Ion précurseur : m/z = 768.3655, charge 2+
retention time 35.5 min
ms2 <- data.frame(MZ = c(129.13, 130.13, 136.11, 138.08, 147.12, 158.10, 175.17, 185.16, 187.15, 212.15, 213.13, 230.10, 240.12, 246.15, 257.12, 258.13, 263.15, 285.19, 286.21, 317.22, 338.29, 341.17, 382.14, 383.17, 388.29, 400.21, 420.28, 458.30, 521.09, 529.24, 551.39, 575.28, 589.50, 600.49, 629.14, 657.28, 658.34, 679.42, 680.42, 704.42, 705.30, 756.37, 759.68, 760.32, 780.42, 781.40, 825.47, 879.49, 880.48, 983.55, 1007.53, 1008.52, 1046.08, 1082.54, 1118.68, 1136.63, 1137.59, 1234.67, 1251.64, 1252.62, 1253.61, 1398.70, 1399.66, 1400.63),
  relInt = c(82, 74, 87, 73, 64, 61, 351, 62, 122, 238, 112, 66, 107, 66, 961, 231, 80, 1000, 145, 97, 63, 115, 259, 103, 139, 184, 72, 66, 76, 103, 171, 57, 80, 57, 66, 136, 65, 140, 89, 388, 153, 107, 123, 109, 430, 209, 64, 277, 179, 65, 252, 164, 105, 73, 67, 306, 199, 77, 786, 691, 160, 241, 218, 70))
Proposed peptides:
* HFDEQVTQYAAAR - confident
Modifications: none
Chemical formula: C67H98N20O22
Calculated monoisotopic mass: 1534.7165 Da
Mass error: -0.0 ppm
Matched intensity: 70%
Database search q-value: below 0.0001
Protein match: Amidohydrolase family protein (MSMEG_0445, A0QPM0)
Organism: Mycolicibacterium smegmatis
Residues the ladder does not order: none
Fragment annotation: 175.17 -> y1, 246.15 -> y2, 317.22 -> y3, 388.29 -> y4, 551.39 -> y5, 679.42 -> y6, 780.42 -> y7, 879.49 -> y8, 1007.53 -> y9, 1136.63 -> y10, 1251.64 -> y11, 1398.70 -> y12, 285.19 -> b2, 400.21 -> b3, 529.24 -> b4, 657.28 -> b5, 756.37 -> b6, 158.10 -> y1-17, 1118.68 -> y10-18, 1234.67 -> y11-17, 382.14 -> b3-18, 257.12 -> a2, 759.68 -> p-18^2, 136.11 -> imm Y, 658.34 -> b5 13C, 781.40 -> y7 13C, 880.48 -> y8 13C, 1008.52 -> y9 13C, 1137.59 -> y10 13C, 1252.62 -> y11 13C, 1399.66 -> y12 13C

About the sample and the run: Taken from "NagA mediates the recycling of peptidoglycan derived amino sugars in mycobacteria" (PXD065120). Source organism: Mycolicibacterium smegmatis. The sample: material: whole cells; medium: Middlebrook 7H9; time: mid-exponential phase (OD600 0.8); genotype: wild type. The sample was digested using trypsin. Spectra from Orbitrap Fusion. Fragment m/z values are accurate only to about 0.5.